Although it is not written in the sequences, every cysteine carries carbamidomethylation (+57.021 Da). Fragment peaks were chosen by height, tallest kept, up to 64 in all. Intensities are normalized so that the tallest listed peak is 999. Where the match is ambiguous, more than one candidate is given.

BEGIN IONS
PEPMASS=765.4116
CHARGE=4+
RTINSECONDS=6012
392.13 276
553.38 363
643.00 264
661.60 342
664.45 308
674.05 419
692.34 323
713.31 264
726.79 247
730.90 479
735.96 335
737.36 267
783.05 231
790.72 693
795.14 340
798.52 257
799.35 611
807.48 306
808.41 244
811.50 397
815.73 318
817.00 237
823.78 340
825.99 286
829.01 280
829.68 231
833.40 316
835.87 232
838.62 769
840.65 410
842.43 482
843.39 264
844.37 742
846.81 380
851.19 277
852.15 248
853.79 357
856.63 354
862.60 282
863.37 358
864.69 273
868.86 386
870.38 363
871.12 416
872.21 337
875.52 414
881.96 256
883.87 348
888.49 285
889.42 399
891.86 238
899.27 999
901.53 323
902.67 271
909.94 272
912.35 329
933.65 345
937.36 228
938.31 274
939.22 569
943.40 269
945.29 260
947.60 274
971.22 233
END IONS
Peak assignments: y(6) (664.45); y(13)^2 (730.90); y(14)^2 +E (795.14); y(15)^2 +S (838.62); y(16)^2 +V (888.49); b(7) (798.52); b(11)^2 (643.00); b(13)^2 +VS (735.96); b(17)^2 (971.22)
Peptide call: DQIVVKDEEIDVSELEVKLNVTKPVGY (99%)
Molecular formula: C136H224N32O47; Calculated monoisotopic mass: 3057.6122 Da; Error: +1.7 ppm; Matched intensity: 15%; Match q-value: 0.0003; Observed mass: 3057.617 Da; Order taken from the database: D1-D7, E8-D11, L15-V17, K18-V21, T22-Y27

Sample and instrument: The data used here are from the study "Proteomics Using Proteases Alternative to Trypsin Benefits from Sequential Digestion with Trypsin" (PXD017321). The sample was obtained from Schizosaccharomyces pombe OY26. Sample details: strain: oy26; material: whole cell lysate; extract: in-gel digest with AspN. Proteins were digested with Asp-N. Fragmentation: CID; instrument: LTQ Orbitrap Elite. The fragment scans are low resolution (about ±0.5 m/z).